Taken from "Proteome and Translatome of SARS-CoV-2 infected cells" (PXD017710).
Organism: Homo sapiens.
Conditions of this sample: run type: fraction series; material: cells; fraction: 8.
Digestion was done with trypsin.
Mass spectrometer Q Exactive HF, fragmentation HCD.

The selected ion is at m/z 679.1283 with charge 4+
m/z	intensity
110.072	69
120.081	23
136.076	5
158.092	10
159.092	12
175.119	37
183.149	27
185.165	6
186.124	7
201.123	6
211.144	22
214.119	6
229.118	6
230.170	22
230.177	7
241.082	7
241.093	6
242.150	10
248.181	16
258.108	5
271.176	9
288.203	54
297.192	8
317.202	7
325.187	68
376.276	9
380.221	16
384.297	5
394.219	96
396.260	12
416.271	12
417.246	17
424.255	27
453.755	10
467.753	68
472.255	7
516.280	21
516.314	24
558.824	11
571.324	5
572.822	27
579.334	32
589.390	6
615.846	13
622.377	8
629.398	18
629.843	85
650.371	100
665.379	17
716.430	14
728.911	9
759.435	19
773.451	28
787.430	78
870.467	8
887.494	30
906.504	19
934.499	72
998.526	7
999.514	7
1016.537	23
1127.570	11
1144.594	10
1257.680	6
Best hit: (tmt)-SVYAHFPINVVIQENGSLVEIR
ID confidence: almost certain, 99%
Mods: a TMT 6/10/11-plex tag on the N-terminus
Chemical formula: C121[13C]4H198N31[15N]O35
Monoisotopic mass: 2712.4802 Da
Error: +1.4 ppm
Backbone bonds with an ion: 20 of 21
Source protein: Large ribosomal subunit protein uL6 (RPL9, P32969)
Position in protein: 94-115
Species: Homo sapiens
Order taken from the database: none
Annotation: 110.072 [imm. H] | 120.081 [imm. F] | 136.076 [imm. Y] | 158.092 [y1-NH3] | 175.119 [y1] | 183.149 [int PI-CO] | 186.124 [int NV-CO] | 201.123 [int SL] | 211.144 [int PI] | 214.119 [int NV] | 229.118 [int VE] | 230.170 [whole tag] | 242.150 [int IQ] | 258.108 [int QE] | 271.176 [y2-NH3] | 288.203 [y2] | 317.202 [b1] | 325.187 [int PIN] | 394.219 [b5^2] | 416.271 [b2] | 417.246 [y3] | 424.255 [int PINV] | 467.753 [b6^2] | 472.255 [int FPIN] | 516.280 [b7^2] | 516.314 [y4] | 572.822 [b8^2] | 579.334 [b3] | 622.377 [a4] | 629.398 [y5] | 629.843 [b9^2] | 650.371 [b4] | 716.430 [y6] | 728.911 [b11^2] | 759.435 [a5] | 773.451 [y7] | 787.430 [b5] | 870.467 [y8-NH3] | 887.494 [y8] | 906.504 [a6] | 934.499 [b6] | 998.526 [y9-H2O] | 999.514 [y9-NH3] | 1016.537 [y9] | 1127.570 [y10-NH3] | 1144.594 [y10] | 1257.680 [y11]